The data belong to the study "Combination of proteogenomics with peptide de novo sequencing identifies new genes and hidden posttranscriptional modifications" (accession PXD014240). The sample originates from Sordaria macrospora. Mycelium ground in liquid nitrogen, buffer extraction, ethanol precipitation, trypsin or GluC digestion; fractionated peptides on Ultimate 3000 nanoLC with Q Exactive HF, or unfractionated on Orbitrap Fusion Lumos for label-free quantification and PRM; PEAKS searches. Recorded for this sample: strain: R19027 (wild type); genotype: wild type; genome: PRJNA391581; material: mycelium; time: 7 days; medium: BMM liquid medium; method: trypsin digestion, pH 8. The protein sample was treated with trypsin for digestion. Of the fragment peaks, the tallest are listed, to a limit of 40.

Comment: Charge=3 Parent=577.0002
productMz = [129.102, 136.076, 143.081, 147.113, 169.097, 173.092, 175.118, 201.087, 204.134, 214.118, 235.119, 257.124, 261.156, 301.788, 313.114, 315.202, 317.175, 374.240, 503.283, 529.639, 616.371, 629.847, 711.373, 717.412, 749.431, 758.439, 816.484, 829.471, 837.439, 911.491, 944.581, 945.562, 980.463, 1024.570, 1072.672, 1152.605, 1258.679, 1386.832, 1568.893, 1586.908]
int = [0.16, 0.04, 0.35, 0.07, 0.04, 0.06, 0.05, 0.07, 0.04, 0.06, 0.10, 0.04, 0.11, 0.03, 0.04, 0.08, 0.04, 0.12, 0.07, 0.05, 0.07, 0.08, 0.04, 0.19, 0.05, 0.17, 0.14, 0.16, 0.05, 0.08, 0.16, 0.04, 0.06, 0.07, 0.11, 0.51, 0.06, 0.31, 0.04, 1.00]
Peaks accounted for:
y1 147.113
y2 204.134
y3 261.156
y4 374.240
y5 503.283
y6 616.371
y7 717.412
y8 816.484
y9 944.581
y10 1072.672
y13 1386.832
y14 2+ 758.439
y15 1586.908
y15 3+ 529.639
y16 2+ 829.471
b2 143.081
b3 214.118
y1-H2O 129.102
y14-H2O 2+ 749.431
y15-H2O 1568.893
internal-AE-CO 173.092
internal-AE 201.087
Possible peptides:
  AAAESNLKKVTLELGGK [firm, 99%]
Mods: none
Formula: C75H133N21O25
Precursor error: +0.4 ppm
Matched intensity: 71%
Backbone bonds with an ion: 14 of 16
Protein match: Aldehyde dehydrogenase (SMACR_08869, A0A8S8ZEQ2)
Organism: Sordaria macrospora
Neutral mass: 1727.979 Da
Order taken from the database: S5-L7
Probably co-isolated: AGDNIPHISLSTAHPAK [z=3] - y3 315.202, y7 711.373, y9 911.491, y10 1024.570